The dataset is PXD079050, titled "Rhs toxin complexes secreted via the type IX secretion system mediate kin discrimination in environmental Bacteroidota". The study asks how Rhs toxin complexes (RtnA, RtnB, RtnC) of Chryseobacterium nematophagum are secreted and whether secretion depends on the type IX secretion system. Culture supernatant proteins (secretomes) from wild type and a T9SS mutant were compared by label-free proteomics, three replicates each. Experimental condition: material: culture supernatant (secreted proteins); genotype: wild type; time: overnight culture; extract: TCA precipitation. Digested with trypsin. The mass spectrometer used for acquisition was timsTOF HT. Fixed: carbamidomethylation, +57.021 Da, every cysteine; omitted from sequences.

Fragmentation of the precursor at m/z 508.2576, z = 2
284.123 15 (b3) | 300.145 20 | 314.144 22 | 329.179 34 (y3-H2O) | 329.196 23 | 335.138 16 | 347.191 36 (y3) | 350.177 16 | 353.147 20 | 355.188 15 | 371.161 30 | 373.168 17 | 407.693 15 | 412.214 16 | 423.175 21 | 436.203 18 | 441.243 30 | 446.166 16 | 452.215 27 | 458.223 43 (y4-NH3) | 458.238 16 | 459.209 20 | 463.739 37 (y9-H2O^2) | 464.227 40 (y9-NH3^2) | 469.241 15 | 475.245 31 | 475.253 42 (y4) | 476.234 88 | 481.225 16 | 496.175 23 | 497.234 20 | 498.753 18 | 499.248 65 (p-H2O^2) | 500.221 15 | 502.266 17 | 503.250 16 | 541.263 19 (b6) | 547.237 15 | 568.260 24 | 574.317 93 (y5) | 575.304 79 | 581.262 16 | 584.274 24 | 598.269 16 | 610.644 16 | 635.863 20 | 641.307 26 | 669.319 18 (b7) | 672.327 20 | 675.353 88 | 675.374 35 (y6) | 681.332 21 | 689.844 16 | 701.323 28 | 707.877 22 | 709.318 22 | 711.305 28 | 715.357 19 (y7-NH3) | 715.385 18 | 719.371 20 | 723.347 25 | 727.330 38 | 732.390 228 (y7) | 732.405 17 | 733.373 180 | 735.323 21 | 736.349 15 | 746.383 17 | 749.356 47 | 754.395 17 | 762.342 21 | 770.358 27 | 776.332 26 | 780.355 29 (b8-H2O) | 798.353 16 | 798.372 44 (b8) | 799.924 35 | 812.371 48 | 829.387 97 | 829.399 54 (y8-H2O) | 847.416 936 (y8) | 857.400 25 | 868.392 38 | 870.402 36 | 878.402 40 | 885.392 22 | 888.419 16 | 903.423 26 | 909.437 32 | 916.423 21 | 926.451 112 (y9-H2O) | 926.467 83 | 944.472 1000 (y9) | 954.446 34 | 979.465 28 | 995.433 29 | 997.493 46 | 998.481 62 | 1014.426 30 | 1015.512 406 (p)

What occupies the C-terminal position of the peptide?
The residue is lysine (K).

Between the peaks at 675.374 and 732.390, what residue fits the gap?
The distance between the peaks is 57.016, which fits the residue mass of glycine (G), 57.021.

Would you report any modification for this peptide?
Yes, namely deamidation on N3.

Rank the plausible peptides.
APN[+0.9840]GTVQEAK
Assignment confidence: confident
Alternatives: none close

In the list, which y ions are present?
y3, y4, y5, y6, y7, y8 and y9.